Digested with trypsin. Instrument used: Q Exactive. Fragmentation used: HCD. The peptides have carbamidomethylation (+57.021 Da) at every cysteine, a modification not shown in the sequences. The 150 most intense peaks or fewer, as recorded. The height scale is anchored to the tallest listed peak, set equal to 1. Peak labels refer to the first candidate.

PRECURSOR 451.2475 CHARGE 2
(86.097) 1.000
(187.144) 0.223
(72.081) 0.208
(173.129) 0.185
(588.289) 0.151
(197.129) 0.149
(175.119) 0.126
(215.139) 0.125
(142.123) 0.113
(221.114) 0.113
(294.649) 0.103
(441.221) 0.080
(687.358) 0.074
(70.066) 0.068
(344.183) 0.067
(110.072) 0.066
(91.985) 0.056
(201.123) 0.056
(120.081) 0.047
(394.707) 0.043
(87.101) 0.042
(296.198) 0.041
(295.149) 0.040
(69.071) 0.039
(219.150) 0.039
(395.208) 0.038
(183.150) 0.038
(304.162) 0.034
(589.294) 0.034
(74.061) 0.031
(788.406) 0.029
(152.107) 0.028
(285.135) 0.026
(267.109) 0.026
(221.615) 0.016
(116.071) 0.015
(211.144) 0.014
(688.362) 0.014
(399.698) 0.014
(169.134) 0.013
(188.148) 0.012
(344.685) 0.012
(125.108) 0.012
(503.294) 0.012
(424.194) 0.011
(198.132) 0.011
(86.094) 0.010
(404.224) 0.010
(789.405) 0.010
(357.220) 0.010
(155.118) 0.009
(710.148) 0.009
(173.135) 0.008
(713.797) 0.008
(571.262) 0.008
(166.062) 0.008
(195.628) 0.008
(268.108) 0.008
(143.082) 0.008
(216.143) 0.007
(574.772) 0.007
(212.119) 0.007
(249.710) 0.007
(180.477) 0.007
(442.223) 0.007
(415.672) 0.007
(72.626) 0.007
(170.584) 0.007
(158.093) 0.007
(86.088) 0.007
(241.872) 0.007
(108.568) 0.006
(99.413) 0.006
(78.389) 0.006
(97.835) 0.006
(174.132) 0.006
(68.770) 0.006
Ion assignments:
- 175.119: y1
- 304.162: y2
- 441.221: y3
- 588.289: y4
- 294.649: y4^2+
- 687.358: y5
- 344.183: y5^2+
- 788.406: y6
- 394.707: y6^2+
- 215.139: b2
- 158.093: y1-NH3
- 424.194: y3-NH3
- 571.262: y4-NH3
- 197.129: b2-H2O
- 296.198: b3-H2O
- 187.144: a2
- 173.129: internal TV-CO
- 201.123: internal TV
- 267.109: internal HE
- 285.135: internal FH
- 72.081: immonium V
- 74.061: immonium T
- 86.097: immonium L/I
- 110.072: immonium H
- 120.081: immonium F
- 87.101: immonium L/I M+1
- 174.132: internal TV-CO M+1
- 188.148: a2 M+1
- 198.132: b2-H2O M+1
- 216.143: b2 M+1
- 295.149: y4^2+ M+1
- 344.685: y5^2+ M+1
- 395.208: y6^2+ M+1
- 442.223: y3 M+1
- 589.294: y4 M+1
- 688.362: y5 M+1
- 789.405: y6 M+1
Peptide matches:
- ITVFHER (confidence 99%)
Modifications: none | Calculated mass: 900.4818 Da | Backbone bonds with an ion: 6 of 6 | Neutral mass: 900.480 Da | Order not fixed by the main ion series: none